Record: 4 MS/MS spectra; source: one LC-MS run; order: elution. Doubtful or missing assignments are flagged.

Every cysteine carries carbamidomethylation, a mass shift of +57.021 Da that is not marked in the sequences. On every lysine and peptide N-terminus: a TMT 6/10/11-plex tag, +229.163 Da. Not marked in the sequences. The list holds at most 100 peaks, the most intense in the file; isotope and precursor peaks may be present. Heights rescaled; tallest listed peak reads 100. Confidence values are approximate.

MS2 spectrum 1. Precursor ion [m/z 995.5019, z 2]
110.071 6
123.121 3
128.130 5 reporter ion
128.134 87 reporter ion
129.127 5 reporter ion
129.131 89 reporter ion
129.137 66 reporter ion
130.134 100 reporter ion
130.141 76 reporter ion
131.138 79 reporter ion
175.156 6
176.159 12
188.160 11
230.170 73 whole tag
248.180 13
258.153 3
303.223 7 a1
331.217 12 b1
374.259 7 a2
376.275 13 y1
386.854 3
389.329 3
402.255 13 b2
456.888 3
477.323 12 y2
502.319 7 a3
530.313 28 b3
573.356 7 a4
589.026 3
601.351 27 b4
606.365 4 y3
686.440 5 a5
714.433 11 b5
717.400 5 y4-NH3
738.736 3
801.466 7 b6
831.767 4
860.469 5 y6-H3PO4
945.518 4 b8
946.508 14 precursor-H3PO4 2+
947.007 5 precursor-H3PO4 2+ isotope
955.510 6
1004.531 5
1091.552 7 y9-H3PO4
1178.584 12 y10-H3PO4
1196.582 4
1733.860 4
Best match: TAQALSSGSGS(ph)QETK, 0.75; alternatively TAQALSSGS(ph)GSQETK, 0.20
Same sequence; the site is what is uncertain.
From protein: Serine/threonine-protein kinase OSR1 (OXSR1, O95747)

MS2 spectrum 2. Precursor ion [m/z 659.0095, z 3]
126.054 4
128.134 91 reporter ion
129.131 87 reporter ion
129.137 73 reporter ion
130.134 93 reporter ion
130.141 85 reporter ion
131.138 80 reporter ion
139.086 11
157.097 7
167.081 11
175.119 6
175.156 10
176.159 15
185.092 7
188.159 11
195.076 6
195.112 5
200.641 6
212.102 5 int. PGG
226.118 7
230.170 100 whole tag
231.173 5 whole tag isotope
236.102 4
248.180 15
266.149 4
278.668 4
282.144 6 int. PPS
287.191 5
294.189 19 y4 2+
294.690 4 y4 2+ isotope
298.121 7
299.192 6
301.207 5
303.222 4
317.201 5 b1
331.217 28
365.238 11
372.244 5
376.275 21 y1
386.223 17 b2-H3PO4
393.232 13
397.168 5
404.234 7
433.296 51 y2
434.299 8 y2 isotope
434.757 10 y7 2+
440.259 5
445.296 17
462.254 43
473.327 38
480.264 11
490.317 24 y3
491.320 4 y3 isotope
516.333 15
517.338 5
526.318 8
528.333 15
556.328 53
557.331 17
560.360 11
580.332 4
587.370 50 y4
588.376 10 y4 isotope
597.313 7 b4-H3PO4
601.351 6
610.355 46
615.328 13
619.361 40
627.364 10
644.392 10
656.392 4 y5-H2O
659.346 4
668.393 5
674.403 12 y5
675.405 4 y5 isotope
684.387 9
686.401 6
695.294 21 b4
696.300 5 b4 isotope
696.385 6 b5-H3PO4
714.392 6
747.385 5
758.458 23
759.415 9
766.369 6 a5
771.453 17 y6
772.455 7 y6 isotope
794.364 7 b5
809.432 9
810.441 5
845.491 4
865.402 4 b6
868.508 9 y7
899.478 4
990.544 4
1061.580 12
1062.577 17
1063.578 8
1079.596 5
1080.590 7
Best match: SS(ph)PNVANQPPSPGGK, 0.95
Calculated monoisotopic mass: 1973.9978 Da | Mass error: +4.5 ppm | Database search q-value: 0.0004 | From protein: Afadin (AFDN, P55196) | Order taken from the database: S2-N4, N7-Q8

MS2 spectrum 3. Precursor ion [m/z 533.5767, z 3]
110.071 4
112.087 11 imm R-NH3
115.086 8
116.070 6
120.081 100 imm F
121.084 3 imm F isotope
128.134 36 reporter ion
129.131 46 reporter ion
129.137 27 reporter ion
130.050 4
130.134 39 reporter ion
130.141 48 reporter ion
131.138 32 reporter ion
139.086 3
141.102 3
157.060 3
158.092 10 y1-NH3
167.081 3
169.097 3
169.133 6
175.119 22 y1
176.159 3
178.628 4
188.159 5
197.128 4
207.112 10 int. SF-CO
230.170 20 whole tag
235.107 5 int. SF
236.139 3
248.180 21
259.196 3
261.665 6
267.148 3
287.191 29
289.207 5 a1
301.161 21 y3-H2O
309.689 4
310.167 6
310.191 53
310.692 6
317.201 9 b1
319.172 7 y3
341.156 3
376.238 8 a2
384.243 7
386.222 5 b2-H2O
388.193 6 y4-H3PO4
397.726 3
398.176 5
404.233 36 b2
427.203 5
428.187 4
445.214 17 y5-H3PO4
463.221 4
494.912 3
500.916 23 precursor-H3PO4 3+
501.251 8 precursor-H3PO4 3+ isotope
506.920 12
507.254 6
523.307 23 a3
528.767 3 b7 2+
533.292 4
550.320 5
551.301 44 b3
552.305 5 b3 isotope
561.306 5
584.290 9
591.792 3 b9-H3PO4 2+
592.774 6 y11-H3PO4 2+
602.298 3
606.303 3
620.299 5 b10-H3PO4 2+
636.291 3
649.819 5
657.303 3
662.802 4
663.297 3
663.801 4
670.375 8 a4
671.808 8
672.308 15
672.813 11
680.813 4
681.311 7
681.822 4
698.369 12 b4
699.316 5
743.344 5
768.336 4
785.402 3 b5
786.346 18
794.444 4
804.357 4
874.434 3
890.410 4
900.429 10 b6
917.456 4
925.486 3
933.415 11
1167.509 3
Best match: SSFFSDRGS(ph)GSR, 0.99
Calculated monoisotopic mass: 1597.7089 Da | Mass error: -0.4 ppm | From protein: ATP-dependent RNA helicase DDX3X (DDX3X, O00571) | Order taken from the database: G8-S9, G10-S11

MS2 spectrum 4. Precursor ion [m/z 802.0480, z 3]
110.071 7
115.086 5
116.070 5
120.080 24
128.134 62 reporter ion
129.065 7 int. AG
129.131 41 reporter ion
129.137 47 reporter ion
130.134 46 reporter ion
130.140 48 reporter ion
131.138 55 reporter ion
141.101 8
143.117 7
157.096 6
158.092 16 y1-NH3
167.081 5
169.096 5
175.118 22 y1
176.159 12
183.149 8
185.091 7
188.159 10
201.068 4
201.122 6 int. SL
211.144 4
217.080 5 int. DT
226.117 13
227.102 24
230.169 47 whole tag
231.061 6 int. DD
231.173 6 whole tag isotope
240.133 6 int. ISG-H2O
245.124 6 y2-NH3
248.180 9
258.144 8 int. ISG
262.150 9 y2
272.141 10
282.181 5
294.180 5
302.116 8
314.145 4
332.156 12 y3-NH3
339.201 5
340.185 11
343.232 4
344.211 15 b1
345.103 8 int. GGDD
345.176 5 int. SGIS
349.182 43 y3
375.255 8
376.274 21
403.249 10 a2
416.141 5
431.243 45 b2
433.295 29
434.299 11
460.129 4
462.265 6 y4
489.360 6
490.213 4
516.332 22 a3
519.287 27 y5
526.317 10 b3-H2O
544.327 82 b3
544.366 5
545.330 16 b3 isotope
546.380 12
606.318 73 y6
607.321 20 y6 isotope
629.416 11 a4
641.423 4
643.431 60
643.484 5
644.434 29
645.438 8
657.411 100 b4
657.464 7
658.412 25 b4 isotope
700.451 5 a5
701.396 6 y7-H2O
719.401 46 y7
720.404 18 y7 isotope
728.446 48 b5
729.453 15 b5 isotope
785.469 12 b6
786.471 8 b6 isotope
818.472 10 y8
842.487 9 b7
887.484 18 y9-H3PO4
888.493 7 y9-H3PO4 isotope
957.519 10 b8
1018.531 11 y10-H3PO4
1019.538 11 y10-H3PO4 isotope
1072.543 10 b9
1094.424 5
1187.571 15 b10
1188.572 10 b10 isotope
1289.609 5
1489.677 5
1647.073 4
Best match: NSLLAGGDDDTMS(ph)VISGISSR, 0.98
Calculated monoisotopic mass: 2403.1192 Da | Mass error: +1.2 ppm | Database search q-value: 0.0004 | From protein: Cohesin subunit SA-2 (STAG2, Q8N3U4) | Order taken from the database: T11-S13

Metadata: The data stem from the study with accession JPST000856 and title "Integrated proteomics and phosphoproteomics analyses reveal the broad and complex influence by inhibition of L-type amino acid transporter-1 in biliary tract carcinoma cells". Sample from Homo sapiens. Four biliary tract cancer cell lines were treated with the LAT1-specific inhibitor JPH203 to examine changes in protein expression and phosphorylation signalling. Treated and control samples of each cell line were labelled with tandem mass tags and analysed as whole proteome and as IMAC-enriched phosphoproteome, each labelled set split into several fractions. Proteins were proteolysed with trypsin. The mass spectrometer used for acquisition was Q Exactive.